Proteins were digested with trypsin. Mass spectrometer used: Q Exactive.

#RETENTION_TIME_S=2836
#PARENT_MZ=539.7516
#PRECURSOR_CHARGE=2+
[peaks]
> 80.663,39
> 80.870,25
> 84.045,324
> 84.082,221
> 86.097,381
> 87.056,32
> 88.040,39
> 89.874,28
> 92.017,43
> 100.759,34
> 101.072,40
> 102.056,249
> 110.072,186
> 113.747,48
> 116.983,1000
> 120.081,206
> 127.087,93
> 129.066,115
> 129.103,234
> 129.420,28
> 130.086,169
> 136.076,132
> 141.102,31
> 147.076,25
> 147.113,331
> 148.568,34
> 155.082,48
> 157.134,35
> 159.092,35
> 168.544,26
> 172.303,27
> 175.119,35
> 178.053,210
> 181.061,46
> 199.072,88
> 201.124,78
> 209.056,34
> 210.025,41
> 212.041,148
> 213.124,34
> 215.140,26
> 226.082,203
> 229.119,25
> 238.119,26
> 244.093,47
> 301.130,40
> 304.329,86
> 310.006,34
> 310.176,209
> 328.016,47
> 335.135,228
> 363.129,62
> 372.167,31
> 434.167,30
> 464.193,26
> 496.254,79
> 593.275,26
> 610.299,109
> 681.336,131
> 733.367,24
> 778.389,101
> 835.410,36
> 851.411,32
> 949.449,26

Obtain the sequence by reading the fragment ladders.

Since the precursor at m/z 539.7516 has charge 2+, its neutral mass is 1077.489 Da.

y ladder as read from the C-terminus, with water plus a proton (19.018) as the base:
y1 147.113: +128.095 = K
y2 310.176: +163.063 = Y
y3 496.254: +186.078 = W
y4 610.299: +114.045 = N
y5 681.336: +71.037 = A
y6 778.389: +97.053 = P
y7 835.410: +57.021 = G
y8 949.449: +114.039 = N
MH+ minus the last y ion: 129.05 = E

Sequence matched: ENGPANWYK (theoretical mass 1077.488 Da).

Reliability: 99%
Peaks accounted for:
imm. E-H2O 84.045
imm. K-NH3 84.082
imm. N 87.056
a1 102.056
y1-H2O 129.103
y1-NH3 130.086
imm. Y 136.076
y1 147.113
imm. W 159.092
b2-H2O 226.082
b2 244.093
y2 310.176
internal ANW 372.167
internal NWY 464.193
y3 496.254
y4-NH3 593.275
y4 610.299
y5 681.336
y6 778.389
y7 835.410
y8 949.449